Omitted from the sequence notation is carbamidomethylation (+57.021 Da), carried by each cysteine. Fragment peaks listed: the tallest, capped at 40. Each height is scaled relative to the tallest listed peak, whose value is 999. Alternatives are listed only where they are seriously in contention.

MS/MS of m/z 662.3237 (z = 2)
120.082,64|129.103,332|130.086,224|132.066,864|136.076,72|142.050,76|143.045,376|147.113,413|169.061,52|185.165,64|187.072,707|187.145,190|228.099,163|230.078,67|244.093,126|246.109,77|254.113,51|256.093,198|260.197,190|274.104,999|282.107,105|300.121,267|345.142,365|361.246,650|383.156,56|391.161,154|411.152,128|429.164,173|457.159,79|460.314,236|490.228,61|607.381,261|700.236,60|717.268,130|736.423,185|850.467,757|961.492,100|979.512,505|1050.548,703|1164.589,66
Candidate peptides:
  EGSAKIDEEAFK: 0.90
PTMs: none | Molecular formula: C57H90N14O22 | Calculated monoisotopic mass: 1322.6354 Da | Mass error: -1.9 ppm | Bond coverage: 4 of 11 | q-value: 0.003 | Observed mass: 1322.633 Da | Stretches of unproven order: E1-G2, K5-F11
Marked peaks: 120.082 (immonium F); 129.103 (y1-H2O+); 130.086 (y1-NH3+); 147.113 (y1+); 169.061 (b2-H2O+); 187.072 (b2+); 246.109 (a3+); 256.093 (b3-H2O+); 274.104 (b3+); 345.142 (b4+); 961.492 (y8-H2O+); 979.512 (y8+); 1050.548 (y9+)

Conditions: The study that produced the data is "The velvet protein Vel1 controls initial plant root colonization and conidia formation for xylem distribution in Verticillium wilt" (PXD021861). Organism of origin: Verticillium dahliae JR2. The sample: strain: JR2; material: mycelium; medium: potato dextrose medium; time: 72 h growth; extract: GFP-Trap affinity pull-down. Protease: trypsin. Mass spectrometer: Q Exactive HF. Fragment peaks have been charge-reduced to 1+ wherever their charge could be determined.